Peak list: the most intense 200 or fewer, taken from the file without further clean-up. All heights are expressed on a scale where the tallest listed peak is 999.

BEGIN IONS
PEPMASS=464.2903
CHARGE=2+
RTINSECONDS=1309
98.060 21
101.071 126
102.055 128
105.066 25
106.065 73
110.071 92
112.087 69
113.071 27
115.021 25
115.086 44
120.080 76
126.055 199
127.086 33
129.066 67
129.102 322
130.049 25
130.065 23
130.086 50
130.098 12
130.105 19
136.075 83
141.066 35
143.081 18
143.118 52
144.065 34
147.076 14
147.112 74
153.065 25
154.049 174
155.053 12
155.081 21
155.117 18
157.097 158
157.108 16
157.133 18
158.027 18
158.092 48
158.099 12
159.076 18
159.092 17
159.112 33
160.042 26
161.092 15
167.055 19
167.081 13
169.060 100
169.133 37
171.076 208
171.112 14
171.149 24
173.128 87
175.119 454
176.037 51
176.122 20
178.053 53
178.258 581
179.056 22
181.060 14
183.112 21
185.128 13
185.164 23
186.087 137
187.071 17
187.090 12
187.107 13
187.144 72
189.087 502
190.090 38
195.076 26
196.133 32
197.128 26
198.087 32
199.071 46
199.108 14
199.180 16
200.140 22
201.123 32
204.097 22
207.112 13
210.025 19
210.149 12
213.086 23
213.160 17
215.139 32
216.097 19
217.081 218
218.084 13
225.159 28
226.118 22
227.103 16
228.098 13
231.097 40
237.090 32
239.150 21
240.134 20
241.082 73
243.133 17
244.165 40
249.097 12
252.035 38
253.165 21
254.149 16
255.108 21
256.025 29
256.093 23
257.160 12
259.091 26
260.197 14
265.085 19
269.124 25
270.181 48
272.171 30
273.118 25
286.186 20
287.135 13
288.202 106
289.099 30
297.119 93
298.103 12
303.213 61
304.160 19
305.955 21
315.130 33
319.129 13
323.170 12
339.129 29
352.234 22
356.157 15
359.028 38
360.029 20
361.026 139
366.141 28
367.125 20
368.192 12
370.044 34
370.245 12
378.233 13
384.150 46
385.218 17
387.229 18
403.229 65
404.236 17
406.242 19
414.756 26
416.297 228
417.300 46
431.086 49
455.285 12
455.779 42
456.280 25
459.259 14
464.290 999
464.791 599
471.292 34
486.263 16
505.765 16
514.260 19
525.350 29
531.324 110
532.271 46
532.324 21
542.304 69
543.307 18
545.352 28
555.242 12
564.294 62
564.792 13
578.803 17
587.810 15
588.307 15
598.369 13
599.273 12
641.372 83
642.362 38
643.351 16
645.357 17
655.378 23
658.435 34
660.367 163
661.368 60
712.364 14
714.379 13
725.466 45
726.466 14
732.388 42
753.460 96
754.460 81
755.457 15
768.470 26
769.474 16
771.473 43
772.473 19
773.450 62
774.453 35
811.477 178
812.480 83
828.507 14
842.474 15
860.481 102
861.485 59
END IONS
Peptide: VGLVRVER (confidence 95%)
PTMs: none; Elemental formula: C40H74N14O11; Theoretical neutral mass: 926.5661 Da; Error: -0.1 ppm; Bonds covered: 6 of 7; Precursor neutral mass: 926.566 Da
Identified fragments: immonium E 102.055; immonium R-NH3 112.087; a2 129.102; b2 157.097; y1-H2O 157.108; y1-NH3 158.092; y1 175.119; y1 13C 176.122; b3 270.181; y2-NH3 287.135; y2 304.160; y3-H2O 385.218; y3 403.229; y3 13C 404.236; y7-NH3^2 406.242; y7^2 414.756; p-H2O^2 455.285; p-NH3^2 455.779; p-NH3^2 13C 456.280; p^2 464.290; p^2 13C 464.791; b5 525.350; y4-NH3 542.304; y4-NH3 13C 543.307; y5-NH3 641.372; a7 725.466; a7 13C 726.466; b7 753.460; b7 13C 754.460; b7 13C2 755.457; y7-NH3 811.477; y7-NH3 13C 812.480; y7 828.507

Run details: Cleaved with trypsin. Fragmentation: HCD; instrument: Orbitrap Fusion Lumos.